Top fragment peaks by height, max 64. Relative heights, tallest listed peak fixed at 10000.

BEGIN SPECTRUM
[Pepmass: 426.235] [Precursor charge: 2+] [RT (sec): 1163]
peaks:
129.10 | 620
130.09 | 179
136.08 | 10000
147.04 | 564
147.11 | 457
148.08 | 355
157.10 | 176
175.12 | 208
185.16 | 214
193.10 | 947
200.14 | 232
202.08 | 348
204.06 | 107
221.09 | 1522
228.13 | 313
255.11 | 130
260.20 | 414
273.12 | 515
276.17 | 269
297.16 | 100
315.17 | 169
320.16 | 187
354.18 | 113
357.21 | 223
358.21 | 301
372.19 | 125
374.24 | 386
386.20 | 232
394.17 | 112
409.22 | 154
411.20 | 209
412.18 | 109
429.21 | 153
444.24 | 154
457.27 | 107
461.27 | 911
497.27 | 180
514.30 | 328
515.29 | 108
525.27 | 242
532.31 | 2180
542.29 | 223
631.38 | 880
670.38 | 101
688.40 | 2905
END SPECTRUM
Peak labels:
| m/z | ion |
|---|---|
| 147.11 | y1+ +K |
| 260.20 | y2+ +I |
| 374.24 | y3+ +N |
| 461.27 | y4+ +S |
| 532.31 | y5+ +A |
| 631.38 | y6+ +V |
| 688.40 | y7+ +G |
| 221.09 | b2+ +YG |
| 320.16 | b3+ +V |
| 129.10 | y1-H2O+ |
| 130.09 | y1-NH3+ |
| 357.21 | y3-NH3+ |
| 444.24 | y4-NH3+ |
| 514.30 | y5-H2O+ |
| 193.10 | a2+ |
| 157.10 | internal GV |
| 200.14 | internal NI-CO |
| 202.08 | internal SN |
| 228.13 | internal NI |
| 255.11 | internal ASN-H2O |
| 273.12 | internal ASN |
| 297.16 | internal SNI-H2O |
| 315.17 | internal SNI |
| 372.19 | internal VASN |
| 386.20 | internal ASNI |
| 136.08 | imm. Y |
Possible sequences:
  YGVASNIK (confidence 99%)
Modifications: none; Calculated mass: 850.4549 Da; Matched intensity: 87%; Cleavages seen: 7 of 7; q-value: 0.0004; Source protein: glucan endo-1,3-beta-D-glucosidase (OLEA9_A078014, A0A8S0UNL5); Position in protein: 146-153; Measured neutral mass: 850.455 Da; Order taken from the database: none

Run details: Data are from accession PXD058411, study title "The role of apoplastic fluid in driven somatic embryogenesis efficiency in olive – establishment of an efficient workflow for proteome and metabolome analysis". Sample from Olea europaea subsp. europaea. The study develops a workflow to analyse proteins and metabolites secreted by olive embryogenic cultures into their liquid conditioned medium, to explore factors affecting somatic embryogenesis competence. Secreted proteins were concentrated by lyophilization, precipitated, and identified by LC-MS/MS, while metabolites were profiled by NMR against fresh control medium. Sample details: strain: cultivar Galega vulgar, embryogenic line; material: conditioned culture medium (secretome). Proteolysis was carried out with trypsin. The peptides were measured on Orbitrap Exploris 240.